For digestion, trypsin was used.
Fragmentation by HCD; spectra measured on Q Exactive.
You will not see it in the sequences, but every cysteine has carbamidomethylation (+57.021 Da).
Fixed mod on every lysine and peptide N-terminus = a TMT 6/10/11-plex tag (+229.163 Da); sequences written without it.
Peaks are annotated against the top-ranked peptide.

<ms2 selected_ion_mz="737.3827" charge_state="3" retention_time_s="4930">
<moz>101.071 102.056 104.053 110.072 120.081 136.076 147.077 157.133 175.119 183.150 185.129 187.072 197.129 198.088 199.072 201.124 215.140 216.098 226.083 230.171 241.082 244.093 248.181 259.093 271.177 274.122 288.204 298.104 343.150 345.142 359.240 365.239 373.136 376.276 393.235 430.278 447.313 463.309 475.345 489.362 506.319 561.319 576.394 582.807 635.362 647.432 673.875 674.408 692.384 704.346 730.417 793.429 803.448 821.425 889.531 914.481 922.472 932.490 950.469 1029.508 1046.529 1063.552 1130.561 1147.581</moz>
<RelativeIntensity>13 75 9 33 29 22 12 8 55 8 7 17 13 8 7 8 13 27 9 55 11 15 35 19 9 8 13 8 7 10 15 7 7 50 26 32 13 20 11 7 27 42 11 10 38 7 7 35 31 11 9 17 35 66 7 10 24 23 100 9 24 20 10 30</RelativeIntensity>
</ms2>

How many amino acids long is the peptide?
17 residues long.

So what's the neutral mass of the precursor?
2209.126 Da, where the mass equals 3 times (m/z − 1.00728).

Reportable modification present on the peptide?
Modifications to report: none.

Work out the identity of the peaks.
175.119 -> y1 +R | 288.204 -> y2 +I | 359.240 -> y3 +A | 430.278 -> y4 +A | 561.319 -> y5 +M | 674.408 -> y6 +L | 803.448 -> y7 +E | 932.490 -> y8 +E | 1046.529 -> y9 +N | 1147.581 -> y10 +T | 393.235 -> b1 +Y | 506.319 -> b2 +L | 635.362 -> b3 +E | 692.384 -> b4 +G | 821.425 -> b5 +E | 950.469 -> b6 +E | 1063.552 -> b7 +I | 271.177 -> y2-NH3 | 914.481 -> y8-H2O | 1029.508 -> y9-NH3 | 1130.561 -> y10-NH3 | 365.239 -> a1 | 793.429 -> a5 | 922.472 -> a6 | 157.133 -> int AI-CO | 185.129 -> int AI | 187.072 -> int EG | 197.129 -> int IT-H2O | 198.088 -> int TN-H2O | 215.140 -> int IT | 216.098 -> int TN | 226.083 -> int NE-H2O | 241.082 -> int EE-H2O | 244.093 -> int NE | 259.093 -> int EE | 274.122 -> int MAA | 345.142 -> int TNE | 373.136 -> int NEE | 102.056 -> imm(E) | 104.053 -> imm(M) | 136.076 -> imm(Y) | 230.171 -> tag ion

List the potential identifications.
YLEGEEITNEELMAAIR
Posterior probability: 99%
Runners-up: none

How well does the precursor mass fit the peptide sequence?
theoretical_mz=737.3786; error=+5.6 ppm.